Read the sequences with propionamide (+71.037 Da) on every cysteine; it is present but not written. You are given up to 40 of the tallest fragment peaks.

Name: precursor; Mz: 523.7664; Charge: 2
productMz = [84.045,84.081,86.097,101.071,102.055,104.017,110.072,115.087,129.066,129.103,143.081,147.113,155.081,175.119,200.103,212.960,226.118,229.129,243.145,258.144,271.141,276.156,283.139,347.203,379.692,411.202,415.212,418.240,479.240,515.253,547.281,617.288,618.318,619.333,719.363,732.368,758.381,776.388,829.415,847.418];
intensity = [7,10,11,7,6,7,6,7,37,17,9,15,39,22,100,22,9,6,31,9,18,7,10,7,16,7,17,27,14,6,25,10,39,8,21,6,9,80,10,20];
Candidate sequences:
1. AGAAGTAEATAR, almost certain
Mods: none | Calculated monoisotopic mass: 1045.5152 Da | Precursor error: +2.9 ppm | Share of listed intensity explained: 75% | Cleavages seen: 9 of 11 | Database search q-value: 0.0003 | Protein match: Basal cell adhesion molecule (BCAM, Q9MZ08) | Order not fixed by the main ion series: A1-G2, T10-A11
Ion assignments:
mz,ion
175.119,y1+
347.203,y3+
418.240,y4+
547.281,y5+
618.318,y6+
719.363,y7+
776.388,y8+
847.418,y9+
129.066,b2+
200.103,b3+
271.141,b4+
229.129,y2-NH3+
758.381,y8-H2O+
379.692,y8-H2O++
829.415,y9-H2O+
415.212,y9-H2O++
479.240,y11-H2O++
411.202,b6-H2O+
101.071,a2+
243.145,a4+
515.253,p-NH3++
115.087,int. AA-CO
143.081,int. AA
84.045,E-H2O immonium
102.055,E immonium

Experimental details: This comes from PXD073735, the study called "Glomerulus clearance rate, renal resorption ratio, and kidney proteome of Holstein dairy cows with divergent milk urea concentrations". Source organism: Bos taurus. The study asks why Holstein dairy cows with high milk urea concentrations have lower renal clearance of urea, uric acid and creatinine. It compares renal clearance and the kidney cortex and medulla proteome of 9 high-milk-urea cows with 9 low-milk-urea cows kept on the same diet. The sample: strain: German Holstein; material: kidney cortex and medulla; medium: total mixed ration, 15% crude protein. Enzymatic digestion was performed using trypsin. Tandem mass spectra were obtained on Q Exactive HF.